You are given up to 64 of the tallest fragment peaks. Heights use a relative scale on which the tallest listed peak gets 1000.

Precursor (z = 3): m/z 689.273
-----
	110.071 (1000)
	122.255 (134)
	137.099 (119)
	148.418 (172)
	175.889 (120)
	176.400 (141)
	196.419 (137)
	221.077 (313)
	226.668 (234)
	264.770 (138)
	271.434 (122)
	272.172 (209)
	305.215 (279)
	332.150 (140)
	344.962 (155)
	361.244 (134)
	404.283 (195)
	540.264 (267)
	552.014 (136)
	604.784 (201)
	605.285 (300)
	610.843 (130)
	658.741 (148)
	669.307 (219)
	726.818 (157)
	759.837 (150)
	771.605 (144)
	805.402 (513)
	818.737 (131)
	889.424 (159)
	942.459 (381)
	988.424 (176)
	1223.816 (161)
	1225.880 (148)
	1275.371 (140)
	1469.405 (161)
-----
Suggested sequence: (tmtpro)-VNGDDHHEEDM(ox)DMSD - uncertain; (tmtpro)-VNGDDHHEEDMDM(ox)SD - uncertain
Source protein: Serine/arginine-rich splicing factor 11 (SRSF11, Q05519)
Annotation for the first candidate:
| m/z | ion |
|---|---|
| 221.077 | y2 +SD |
| 404.283 | b1 +(tmtpro)-V |
| 805.402 | b5 |
| 942.459 | b6 +H |
| 540.264 | b7^2 +H |
| 604.784 | b8^2 +E |
| 669.307 | b9^2 +E |
| 726.818 | b10^2 +D |
| 110.071 | immonium H |
| 305.215 | tag ion |
| 605.285 | b8^2 13C |

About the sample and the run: The sample comes from Homo sapiens. Conditions of this sample: strain: LNCaP; material: nuclear lysate. The proteins were cleaved with trypsin. MS2 spectra: HCD, acquired on Orbitrap Exploris 480.